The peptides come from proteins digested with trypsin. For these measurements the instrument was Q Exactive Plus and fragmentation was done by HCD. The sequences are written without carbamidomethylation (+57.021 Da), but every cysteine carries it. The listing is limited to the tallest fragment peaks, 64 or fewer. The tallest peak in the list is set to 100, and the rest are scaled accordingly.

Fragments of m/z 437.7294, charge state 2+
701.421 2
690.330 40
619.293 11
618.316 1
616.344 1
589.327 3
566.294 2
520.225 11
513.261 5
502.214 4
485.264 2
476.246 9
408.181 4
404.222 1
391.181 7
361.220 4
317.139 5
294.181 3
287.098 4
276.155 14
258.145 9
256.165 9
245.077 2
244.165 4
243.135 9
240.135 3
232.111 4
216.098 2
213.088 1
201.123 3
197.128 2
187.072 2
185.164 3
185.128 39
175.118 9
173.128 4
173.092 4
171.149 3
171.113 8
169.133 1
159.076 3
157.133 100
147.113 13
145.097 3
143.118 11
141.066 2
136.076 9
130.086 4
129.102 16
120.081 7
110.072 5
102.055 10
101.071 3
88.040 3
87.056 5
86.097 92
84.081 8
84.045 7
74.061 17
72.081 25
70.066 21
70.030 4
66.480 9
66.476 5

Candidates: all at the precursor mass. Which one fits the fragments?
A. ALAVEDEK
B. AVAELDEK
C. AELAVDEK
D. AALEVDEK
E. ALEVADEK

ALAVEDEK, choice A. Matched ions (b and y): 8 for A, 4 for B, 3 for C, 5 for D and 5 for E.

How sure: firm, 99%
Peaks accounted for:
- 72.081: imm. V
- 84.045: imm. E-H2O
- 84.081: imm. K-NH3
- 86.097: imm. L/I
- 88.040: imm. D
- 102.055: imm. E
- 129.102: y1-H2O+
- 130.086: y1-NH3+
- 143.118: int(AV-CO)
- 147.113: y1+
- 157.133: a2+
- 171.113: int(AV)
- 185.128: b2+
- 245.077: int(ED)
- 256.165: b3+
- 258.145: y2-H2O+
- 276.155: y2+
- 391.181: y3+
- 502.214: y4-H2O+
- 520.225: y4+
- 619.293: y5+
- 690.330: y6+